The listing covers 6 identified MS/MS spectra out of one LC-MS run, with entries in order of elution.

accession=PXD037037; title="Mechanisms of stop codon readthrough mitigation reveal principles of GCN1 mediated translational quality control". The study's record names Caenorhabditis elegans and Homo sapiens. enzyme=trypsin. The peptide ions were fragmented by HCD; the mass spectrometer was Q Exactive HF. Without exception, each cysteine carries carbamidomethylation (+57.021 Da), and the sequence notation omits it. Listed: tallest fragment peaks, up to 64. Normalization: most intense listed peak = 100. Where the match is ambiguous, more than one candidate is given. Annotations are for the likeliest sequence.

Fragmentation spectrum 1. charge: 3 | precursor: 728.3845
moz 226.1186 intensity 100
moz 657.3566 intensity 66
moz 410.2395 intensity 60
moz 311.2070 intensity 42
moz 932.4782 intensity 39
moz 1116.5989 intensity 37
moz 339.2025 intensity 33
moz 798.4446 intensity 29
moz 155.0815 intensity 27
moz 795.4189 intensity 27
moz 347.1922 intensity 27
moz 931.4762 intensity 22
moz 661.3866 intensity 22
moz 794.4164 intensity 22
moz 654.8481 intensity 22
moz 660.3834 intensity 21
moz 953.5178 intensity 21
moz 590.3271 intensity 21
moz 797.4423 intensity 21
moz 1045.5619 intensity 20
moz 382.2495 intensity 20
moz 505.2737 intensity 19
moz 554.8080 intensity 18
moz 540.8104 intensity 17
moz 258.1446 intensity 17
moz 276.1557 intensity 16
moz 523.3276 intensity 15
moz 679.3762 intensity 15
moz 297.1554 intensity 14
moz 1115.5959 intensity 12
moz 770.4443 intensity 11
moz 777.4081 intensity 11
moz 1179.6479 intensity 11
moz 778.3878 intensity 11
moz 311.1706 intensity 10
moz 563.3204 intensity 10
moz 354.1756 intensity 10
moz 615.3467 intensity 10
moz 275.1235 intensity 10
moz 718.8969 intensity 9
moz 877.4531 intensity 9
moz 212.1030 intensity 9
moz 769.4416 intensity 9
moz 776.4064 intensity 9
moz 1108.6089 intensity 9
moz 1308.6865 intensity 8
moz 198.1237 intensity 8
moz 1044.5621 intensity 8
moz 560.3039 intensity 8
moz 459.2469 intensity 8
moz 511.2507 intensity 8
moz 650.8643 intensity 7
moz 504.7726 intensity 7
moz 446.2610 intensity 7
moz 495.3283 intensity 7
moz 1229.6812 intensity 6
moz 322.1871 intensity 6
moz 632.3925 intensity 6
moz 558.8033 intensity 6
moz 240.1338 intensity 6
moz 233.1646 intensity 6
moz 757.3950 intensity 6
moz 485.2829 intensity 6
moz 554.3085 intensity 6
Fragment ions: {"y5": 485.2829, "y8": 757.3950, "y10": 953.5178, "b7": 778.3878, "b8": 877.4531}
Sequence: HNVVAEQVPQQPVNSAPGGVR 0.90
Mods: none
Matched intensity: 5%
Order not shown by the fragments: H1-Q7, P9-Q11, P12-V13, N14-A16, P17-R21

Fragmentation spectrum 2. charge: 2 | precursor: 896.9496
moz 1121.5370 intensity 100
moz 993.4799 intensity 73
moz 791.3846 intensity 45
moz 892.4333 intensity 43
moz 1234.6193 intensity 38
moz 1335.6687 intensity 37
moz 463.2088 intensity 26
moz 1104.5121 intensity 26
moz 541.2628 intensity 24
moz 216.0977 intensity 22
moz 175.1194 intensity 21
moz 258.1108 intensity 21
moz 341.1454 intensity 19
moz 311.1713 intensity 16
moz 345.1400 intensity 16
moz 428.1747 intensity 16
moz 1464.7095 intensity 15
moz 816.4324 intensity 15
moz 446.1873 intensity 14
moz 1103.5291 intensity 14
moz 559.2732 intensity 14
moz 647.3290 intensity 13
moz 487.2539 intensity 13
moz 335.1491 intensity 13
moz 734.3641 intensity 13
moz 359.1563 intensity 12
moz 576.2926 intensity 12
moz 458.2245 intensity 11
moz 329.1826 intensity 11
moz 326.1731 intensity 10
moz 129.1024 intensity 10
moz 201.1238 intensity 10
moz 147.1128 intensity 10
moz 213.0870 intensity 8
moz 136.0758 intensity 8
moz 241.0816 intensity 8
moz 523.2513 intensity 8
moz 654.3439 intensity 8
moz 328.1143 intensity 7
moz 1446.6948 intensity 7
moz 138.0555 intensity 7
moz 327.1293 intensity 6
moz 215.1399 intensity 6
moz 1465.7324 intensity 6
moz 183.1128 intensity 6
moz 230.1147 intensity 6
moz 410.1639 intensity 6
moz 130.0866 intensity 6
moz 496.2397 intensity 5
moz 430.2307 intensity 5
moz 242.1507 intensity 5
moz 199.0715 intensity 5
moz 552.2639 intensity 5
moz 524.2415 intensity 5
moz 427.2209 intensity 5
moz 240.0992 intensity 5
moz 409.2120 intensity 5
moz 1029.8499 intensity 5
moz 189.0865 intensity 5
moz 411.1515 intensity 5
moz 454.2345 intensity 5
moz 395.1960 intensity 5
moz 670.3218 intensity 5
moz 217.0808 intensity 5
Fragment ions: {"y1": 175.1194, "y2": 335.1491, "y3": 463.2088, "y4": 576.2926, "y5": 647.3290, "y6": 734.3641, "y7": 791.3846, "y8": 892.4333, "y9": 993.4799, "y10": 1121.5370, "y11": 1234.6193, "y12": 1335.6687, "y13": 1464.7095, "b2": 201.1238, "b3": 329.1826, "b4": 458.2245, "b5": 559.2732, "y3-NH3": 446.1873, "y10-H2O": 1103.5291, "y10-NH3": 1104.5121, "y10-H2O++": 552.2639, "y13-H2O": 1446.6948, "b2-H2O": 183.1128, "b3-H2O": 311.1713, "b5-H2O": 541.2628, "b6-H2O": 654.3439, "a4": 430.2307, "internal TI": 215.1399, "internal SQ": 216.0977, "internal QT": 230.1147, "internal QE-H2O": 240.0992, "internal IQ": 242.1507, "internal QE": 258.1108, "internal SQE-H2O": 327.1293, "internal QET-H2O": 341.1454, "internal SQE": 345.1400, "internal QET": 359.1563}
Sequence: LSQETIQTTGSAIQCR 0.99
Mods: only the fixed ones
Matched intensity: 79%
Order not shown by the fragments: L1-S2

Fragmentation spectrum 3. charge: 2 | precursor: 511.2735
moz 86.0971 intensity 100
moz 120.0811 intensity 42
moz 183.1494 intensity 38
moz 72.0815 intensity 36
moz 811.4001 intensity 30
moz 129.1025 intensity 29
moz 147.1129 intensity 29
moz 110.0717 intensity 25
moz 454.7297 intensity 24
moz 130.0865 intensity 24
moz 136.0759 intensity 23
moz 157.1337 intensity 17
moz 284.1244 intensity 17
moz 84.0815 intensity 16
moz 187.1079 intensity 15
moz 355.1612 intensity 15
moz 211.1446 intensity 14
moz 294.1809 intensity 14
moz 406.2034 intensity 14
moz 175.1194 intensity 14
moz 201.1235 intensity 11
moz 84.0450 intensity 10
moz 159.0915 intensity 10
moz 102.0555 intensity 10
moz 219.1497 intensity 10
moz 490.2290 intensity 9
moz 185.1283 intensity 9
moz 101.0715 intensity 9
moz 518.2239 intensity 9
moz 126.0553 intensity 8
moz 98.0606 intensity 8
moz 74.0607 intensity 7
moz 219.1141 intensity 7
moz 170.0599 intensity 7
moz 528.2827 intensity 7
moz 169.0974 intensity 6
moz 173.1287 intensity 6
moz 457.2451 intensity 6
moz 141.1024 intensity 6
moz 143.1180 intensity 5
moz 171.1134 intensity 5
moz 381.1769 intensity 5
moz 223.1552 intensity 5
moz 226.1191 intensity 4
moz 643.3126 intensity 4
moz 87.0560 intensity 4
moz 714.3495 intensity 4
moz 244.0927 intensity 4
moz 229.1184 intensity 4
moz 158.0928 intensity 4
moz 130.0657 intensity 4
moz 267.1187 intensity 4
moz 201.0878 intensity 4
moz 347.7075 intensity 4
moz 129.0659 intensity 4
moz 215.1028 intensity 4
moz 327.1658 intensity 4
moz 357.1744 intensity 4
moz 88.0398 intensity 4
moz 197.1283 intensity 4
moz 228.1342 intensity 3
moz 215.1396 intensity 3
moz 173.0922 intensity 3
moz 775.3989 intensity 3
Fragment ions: {"y1": 147.1129, "y2": 294.1809, "y3": 457.2451, "y4": 528.2827, "y5": 643.3126, "y6": 714.3495, "y7": 811.4001, "y7++": 406.2034, "y8++": 454.7297, "b2": 211.1446, "y1-H2O": 129.1025, "y1-NH3": 130.0865, "a2": 183.1494, "internal PA-CO": 141.1024, "internal PA": 169.0974, "internal PAD": 284.1244, "internal PADA": 355.1612, "internal PPAD": 381.1769, "internal PADAY": 518.2239, "imm K-NH3": 84.0815, "imm L/I": 86.0971, "imm D": 88.0398, "imm F": 120.0811, "imm Y": 136.0759}
Sequence: LPPADAYFK 0.99
Mods: none
Matched intensity: 61%
Order not shown by the fragments: none

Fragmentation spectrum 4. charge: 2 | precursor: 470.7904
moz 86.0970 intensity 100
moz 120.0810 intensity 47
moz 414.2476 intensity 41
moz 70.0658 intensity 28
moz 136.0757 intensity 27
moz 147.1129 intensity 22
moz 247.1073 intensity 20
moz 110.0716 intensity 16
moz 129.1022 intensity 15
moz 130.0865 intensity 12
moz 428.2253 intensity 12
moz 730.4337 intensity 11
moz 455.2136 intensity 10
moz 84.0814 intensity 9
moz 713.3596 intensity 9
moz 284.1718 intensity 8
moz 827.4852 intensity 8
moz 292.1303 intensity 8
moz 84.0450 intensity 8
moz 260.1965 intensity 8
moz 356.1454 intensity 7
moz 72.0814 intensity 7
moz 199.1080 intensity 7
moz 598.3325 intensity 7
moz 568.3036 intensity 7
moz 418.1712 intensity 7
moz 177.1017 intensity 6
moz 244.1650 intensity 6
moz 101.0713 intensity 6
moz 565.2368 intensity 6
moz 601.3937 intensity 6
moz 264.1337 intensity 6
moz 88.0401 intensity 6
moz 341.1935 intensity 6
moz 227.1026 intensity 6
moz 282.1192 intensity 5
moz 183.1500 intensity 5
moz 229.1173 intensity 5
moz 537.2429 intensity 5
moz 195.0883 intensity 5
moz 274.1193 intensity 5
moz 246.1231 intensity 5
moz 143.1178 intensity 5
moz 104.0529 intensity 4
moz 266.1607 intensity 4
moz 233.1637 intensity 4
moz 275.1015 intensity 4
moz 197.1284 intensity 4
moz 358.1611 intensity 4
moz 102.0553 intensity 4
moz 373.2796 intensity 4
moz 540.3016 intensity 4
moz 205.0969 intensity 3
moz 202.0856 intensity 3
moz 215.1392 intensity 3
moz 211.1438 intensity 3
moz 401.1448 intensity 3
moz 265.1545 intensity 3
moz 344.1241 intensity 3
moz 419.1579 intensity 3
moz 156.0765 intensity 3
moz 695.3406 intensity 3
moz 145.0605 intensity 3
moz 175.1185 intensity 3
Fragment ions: {"y1": 147.1129, "y2": 260.1965, "y3": 373.2796, "y5": 601.3937, "y6": 730.4337, "y7": 827.4852, "y7++": 414.2476, "b2": 211.1438, "b5": 568.3036, "y1-H2O": 129.1022, "y1-NH3": 130.0865, "a2": 183.1500, "a5": 540.3016, "internal PE-CO": 199.1080, "internal PE": 227.1026, "internal EV": 229.1173, "internal PEE": 356.1454, "internal EEV": 358.1611, "internal PEEV": 455.2136, "imm P": 70.0658, "imm V": 72.0814, "imm E-H2O": 84.0450, "imm K-NH3": 84.0814, "imm L/I": 86.0970, "imm E": 102.0553}
Sequence: LPEEVLLK 0.99
Mods: none
Matched intensity: 54%
Order not shown by the fragments: E4-V5

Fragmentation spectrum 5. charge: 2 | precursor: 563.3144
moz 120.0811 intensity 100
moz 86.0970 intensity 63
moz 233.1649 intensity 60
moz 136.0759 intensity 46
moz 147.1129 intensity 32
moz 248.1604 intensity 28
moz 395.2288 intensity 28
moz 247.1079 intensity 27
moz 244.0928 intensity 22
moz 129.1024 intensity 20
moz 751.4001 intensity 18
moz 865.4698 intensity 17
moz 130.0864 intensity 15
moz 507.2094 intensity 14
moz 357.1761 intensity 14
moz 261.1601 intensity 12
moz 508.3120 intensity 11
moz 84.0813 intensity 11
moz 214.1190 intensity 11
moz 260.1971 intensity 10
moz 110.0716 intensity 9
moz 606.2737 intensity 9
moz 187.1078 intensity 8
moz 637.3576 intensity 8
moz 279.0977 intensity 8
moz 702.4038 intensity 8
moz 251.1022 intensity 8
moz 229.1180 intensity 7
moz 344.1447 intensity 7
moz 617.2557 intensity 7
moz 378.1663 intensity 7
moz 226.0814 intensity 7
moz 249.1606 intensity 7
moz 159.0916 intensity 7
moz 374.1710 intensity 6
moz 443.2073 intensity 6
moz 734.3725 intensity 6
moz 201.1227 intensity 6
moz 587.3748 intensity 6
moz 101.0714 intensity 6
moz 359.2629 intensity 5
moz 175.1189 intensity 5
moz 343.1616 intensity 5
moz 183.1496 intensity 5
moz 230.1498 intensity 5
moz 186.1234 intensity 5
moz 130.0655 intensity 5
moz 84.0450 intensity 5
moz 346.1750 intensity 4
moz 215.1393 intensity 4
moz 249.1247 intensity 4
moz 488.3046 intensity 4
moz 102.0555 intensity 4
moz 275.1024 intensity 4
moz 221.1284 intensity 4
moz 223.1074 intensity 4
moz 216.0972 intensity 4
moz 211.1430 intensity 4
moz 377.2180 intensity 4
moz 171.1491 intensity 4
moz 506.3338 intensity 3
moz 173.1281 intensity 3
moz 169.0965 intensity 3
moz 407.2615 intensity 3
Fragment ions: {"y1": 147.1129, "y2": 260.1971, "y3": 359.2629, "y4": 488.3046, "y5": 587.3748, "y6": 702.4038, "y7": 865.4698, "b2": 261.1601, "y1-H2O": 129.1024, "y1-NH3": 130.0864, "a2": 233.1649, "internal VE-CO": 201.1227, "internal VE": 229.1180, "internal YD-CO": 251.1022, "internal YD": 279.0977, "internal DVE": 344.1447, "internal YDV": 378.1663, "internal YDVE": 507.2094, "imm E-H2O": 84.0450, "imm K-NH3": 84.0813, "imm L/I": 86.0970, "imm E": 102.0555, "imm F": 120.0811, "imm Y": 136.0759}
Sequence: FLYDVEVLK 0.99
Mods: none
Matched intensity: 59%
Order not shown by the fragments: F1-L2

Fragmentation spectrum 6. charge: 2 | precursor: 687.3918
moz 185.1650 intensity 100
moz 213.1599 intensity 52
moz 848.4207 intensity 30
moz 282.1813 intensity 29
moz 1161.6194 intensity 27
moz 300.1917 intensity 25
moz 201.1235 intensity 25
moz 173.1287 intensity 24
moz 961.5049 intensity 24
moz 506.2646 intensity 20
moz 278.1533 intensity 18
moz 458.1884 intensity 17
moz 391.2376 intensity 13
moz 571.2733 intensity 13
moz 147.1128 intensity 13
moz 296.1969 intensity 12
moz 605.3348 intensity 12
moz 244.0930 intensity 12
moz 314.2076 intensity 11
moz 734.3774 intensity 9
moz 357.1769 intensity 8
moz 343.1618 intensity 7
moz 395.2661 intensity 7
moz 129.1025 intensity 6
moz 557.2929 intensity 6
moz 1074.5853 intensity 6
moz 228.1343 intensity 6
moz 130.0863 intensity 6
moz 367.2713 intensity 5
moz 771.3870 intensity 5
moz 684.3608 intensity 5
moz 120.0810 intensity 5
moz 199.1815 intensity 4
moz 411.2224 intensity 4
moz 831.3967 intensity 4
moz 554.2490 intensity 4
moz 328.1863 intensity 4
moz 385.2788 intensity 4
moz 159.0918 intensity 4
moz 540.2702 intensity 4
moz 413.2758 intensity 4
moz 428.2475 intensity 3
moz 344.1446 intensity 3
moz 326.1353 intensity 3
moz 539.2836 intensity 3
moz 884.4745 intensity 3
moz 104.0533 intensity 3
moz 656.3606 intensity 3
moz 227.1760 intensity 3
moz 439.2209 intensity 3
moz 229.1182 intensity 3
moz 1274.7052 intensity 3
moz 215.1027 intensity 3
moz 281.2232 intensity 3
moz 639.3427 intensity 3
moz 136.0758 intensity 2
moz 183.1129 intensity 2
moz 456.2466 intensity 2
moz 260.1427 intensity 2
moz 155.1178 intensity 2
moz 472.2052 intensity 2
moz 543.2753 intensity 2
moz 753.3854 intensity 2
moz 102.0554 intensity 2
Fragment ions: {"y1": 147.1128, "y2": 278.1533, "y3": 391.2376, "y4": 506.2646, "y5": 605.3348, "y6": 734.3774, "y7": 848.4207, "y8": 961.5049, "y9": 1074.5853, "y10": 1161.6194, "y11": 1274.7052, "b2": 213.1599, "b3": 300.1917, "b4": 413.2758, "y1-H2O": 129.1025, "y1-NH3": 130.0863, "y2-H2O": 260.1427, "y7-NH3": 831.3967, "b3-H2O": 282.1813, "b4-H2O": 395.2661, "a2": 185.1650, "a4": 385.2788, "internal LS-CO": 173.1287, "internal LS-H2O": 183.1129, "internal LL-CO": 199.1815, "internal LS": 201.1235, "internal VD": 215.1027, "internal LL": 227.1760, "internal LN": 228.1343, "internal EV": 229.1182, "internal NE": 244.0930, "internal LSL-H2O": 296.1969, "internal LSL": 314.2076, "internal EVD-H2O": 326.1353, "internal VDI": 328.1863, "internal NEV": 343.1618, "internal EVD": 344.1446, "internal LNE": 357.1769, "internal SLLN": 428.2475, "internal LNEV": 456.2466, "internal NEVD": 458.1884, "imm E": 102.0554, "imm M": 104.0533}
Sequence: VLSLLNEVDIMK 0.99
Mods: none
Matched intensity: 87%
Order not shown by the fragments: none